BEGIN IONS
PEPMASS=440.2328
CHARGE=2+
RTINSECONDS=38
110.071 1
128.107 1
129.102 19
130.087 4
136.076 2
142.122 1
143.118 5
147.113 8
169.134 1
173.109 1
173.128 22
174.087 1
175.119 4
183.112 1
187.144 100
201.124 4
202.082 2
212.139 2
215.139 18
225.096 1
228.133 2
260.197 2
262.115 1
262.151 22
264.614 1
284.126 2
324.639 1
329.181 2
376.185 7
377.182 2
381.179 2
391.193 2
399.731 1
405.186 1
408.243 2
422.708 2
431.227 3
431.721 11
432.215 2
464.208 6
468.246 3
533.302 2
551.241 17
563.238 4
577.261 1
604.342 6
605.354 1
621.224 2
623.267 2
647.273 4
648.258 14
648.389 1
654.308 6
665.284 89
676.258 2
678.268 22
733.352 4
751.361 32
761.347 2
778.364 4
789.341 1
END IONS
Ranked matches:
#1 KPGETGYK [95%]
Elemental formula: C39H62N10O13
Intensity explained: 20%
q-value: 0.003
Observed mass: 878.451 Da
Order not fixed by the main ion series: G3-E4, T5-Y7
Annotation:
751.36	y_7
129.10	y_1-H2O
431.72	parent-NH3++
147.11	y_1
376.19	y_7++
654.31	y_6
130.09	y_1-NH3
733.35	b_7
431.23	parent-H2O++
468.25	y_4
136.08	Imm-Y
Likely also present: TLNSSDSR (2+, m/z 440.21): y_1 175.12, b_2 215.14, y_2 262.15, b_3 329.18, y_4 464.21, y_5 551.24, y_6 665.28, y_7 778.36

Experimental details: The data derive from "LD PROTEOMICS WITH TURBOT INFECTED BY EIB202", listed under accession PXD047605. The sample was prepared from Scophthalmus maximus. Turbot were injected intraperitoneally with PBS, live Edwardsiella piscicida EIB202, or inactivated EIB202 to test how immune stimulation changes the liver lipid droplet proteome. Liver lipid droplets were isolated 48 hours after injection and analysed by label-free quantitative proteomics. Liver homogenised in sucrose buffer, lipid droplets purified by ultracentrifugation and washing, proteins extracted; 4D label-free LC-MS/MS on Q Exactive HF. The sample: material: liver lipid droplets; time: 48 hours post-injection; treatment: PBS injection (control). The digestion used trypsin. Measured on Q Exactive HF (HCD).